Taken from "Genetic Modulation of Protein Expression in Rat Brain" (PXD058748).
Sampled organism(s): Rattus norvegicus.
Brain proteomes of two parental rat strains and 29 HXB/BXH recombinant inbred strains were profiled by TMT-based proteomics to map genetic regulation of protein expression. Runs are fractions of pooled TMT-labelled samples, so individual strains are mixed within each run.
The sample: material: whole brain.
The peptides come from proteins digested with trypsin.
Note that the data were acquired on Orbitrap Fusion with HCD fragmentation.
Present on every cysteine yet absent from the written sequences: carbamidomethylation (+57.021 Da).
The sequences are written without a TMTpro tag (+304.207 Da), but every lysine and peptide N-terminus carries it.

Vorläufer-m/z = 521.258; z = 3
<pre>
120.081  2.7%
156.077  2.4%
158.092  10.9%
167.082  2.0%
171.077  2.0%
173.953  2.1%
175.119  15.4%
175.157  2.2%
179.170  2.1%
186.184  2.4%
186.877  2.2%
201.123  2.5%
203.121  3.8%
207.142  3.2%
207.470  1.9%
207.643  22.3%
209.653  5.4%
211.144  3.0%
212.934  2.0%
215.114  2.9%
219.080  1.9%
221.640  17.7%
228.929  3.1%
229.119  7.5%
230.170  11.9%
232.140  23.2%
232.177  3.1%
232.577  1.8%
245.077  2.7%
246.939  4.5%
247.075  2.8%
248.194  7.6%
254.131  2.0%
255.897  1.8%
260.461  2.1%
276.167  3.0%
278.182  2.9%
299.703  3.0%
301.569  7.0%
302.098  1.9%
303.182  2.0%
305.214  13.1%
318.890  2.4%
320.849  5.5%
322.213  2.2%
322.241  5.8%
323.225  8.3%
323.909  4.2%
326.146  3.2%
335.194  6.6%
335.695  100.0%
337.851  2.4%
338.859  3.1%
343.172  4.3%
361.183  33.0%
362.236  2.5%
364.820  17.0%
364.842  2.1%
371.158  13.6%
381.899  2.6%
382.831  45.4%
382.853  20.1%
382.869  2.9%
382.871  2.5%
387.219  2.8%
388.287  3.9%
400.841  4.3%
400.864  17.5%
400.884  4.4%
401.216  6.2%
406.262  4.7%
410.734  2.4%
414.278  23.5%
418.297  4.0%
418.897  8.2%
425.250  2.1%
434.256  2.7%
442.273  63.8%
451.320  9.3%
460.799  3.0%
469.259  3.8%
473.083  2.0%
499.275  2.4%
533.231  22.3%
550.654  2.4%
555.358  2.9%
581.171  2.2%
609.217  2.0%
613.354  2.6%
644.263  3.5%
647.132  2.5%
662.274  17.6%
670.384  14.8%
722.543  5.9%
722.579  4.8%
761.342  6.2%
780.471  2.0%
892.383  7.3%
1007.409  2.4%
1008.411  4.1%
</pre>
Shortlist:
1. HIDMVEGDEGR: firm
Modifications: only the fixed ones; Formula: C58[13C]7H105N17[15N]2O23S; Intensity explained: 53%; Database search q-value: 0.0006; Protein match: Hexokinase-2 (Hk2, P27881); Measured neutral mass: 1560.752 Da; Order taken from the database: G7-D8
Matched peaks: 158.092 y1-17, 175.119 y1, 201.123 internal ID-28, 215.114 y2-17, 219.080 internal DM-28, 221.640 b1^2, 229.119 internal ID, 232.140 y2, 245.077 internal DE, 247.075 internal DM, 278.182 b2^2, 302.098 internal EGD, 305.214 cleaved tag, 335.695 b3^2, 343.172 y3-18, 361.183 y3, 401.216 b4^2, 414.278 a1, 442.273 b1, 533.231 y5, 555.358 b2, 644.263 y6-18, 662.274 y6, 670.384 b3, 761.342 y7, 892.383 y8, 1007.409 y9